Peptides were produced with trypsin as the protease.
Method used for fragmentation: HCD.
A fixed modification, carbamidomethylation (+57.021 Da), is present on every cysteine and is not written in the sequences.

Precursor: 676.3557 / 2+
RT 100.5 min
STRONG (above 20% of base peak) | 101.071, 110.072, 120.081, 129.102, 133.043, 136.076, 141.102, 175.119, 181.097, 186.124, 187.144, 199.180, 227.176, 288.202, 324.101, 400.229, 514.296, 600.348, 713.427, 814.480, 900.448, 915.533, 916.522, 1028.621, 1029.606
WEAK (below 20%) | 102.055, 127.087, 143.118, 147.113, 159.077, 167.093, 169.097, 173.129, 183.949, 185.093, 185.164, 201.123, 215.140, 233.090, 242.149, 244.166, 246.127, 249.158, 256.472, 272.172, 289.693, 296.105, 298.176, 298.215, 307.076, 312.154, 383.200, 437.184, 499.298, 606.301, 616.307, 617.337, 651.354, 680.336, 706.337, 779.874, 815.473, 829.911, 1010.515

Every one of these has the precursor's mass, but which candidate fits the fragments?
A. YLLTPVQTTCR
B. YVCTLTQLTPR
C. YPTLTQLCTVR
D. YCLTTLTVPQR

Chosen: D (YCLTTLTVPQR). A count of matched b and y ions gives 3 for A, 2 for B, 1 for C and 10 for D.

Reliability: near certain, 99%
Ion assignments: 136.076 -> imm Y, 1028.621 -> y9, 915.533 -> y8, 324.101 -> b2, 400.229 -> y3, 814.480 -> y7, 600.348 -> y5, 713.427 -> y6, 175.119 -> y1, 101.071 -> imm Q, 133.043 -> imm C(cam), 383.200 -> y3-NH3, 296.105 -> a2, 499.298 -> y4, 437.184 -> b3, 298.176 -> int. TVP